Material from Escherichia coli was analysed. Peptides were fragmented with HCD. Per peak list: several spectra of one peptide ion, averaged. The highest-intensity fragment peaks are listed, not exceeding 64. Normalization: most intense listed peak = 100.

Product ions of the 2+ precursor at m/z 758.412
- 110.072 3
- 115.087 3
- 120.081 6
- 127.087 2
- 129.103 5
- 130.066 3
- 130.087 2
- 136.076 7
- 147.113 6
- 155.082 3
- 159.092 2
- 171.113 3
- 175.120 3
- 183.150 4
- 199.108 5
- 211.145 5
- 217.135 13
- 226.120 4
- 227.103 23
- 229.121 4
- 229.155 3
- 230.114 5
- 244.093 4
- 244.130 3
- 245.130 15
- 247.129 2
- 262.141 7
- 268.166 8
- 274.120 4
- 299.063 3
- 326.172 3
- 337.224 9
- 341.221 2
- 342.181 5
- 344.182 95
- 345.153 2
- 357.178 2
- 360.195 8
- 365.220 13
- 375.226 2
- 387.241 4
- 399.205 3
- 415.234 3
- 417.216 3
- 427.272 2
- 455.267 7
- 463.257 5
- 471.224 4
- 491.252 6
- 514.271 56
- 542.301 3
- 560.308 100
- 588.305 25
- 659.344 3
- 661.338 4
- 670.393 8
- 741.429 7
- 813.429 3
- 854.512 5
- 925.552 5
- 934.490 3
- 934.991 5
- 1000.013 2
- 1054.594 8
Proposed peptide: GFSAVEAIAPGVIER
How sure: fairly high
Modified residues: none
Elemental formula: C68H110N18O21
Calculated monoisotopic mass: 1514.8093 Da
Matched intensity: 8%
Protein: ATP synthase subunit alpha (atpA, P0ABB0)
Residues: 125-139
Protein's organism: Escherichia coli
Residues the ladder does not order: G1-V5, P10-E14
Assigned peaks:
- 110.072 3 = none
- 115.087 3 = none
- 120.081 6 = imm(F)
- 127.087 2 = none
- 129.103 5 = none
- 130.066 3 = none
- 130.087 2 = none
- 136.076 7 = none
- 147.113 6 = none
- 155.082 3 = none
- 159.092 2 = none
- 171.113 3 = none
- 175.120 3 = y1+
- 183.150 4 = none
- 199.108 5 = none
- 211.145 5 = none
- 217.135 13 = none
- 226.120 4 = none
- 227.103 23 = none
- 229.121 4 = none
- 229.155 3 = none
- 230.114 5 = none
- 244.093 4 = none
- 244.130 3 = none
- 245.130 15 = none
- 247.129 2 = none
- 262.141 7 = none
- 268.166 8 = none
- 274.120 4 = b3-H2O+
- 299.063 3 = none
- 326.172 3 = none
- 337.224 9 = none
- 341.221 2 = none
- 342.181 5 = none
- 344.182 95 = none
- 345.153 2 = b4-H2O+
- 357.178 2 = none
- 360.195 8 = none
- 365.220 13 = none
- 375.226 2 = none
- 387.241 4 = none
- 399.205 3 = none
- 415.234 3 = none
- 417.216 3 = none
- 427.272 2 = none
- 455.267 7 = none
- 463.257 5 = none
- 471.224 4 = none
- 491.252 6 = none
- 514.271 56 = none
- 542.301 3 = none
- 560.308 100 = none
- 588.305 25 = none
- 659.344 3 = none
- 661.338 4 = none
- 670.393 8 = y6+
- 741.429 7 = y7+
- 813.429 3 = none
- 854.512 5 = y8+
- 925.552 5 = y9+
- 934.490 3 = none
- 934.991 5 = none
- 1000.013 2 = none
- 1054.594 8 = y10+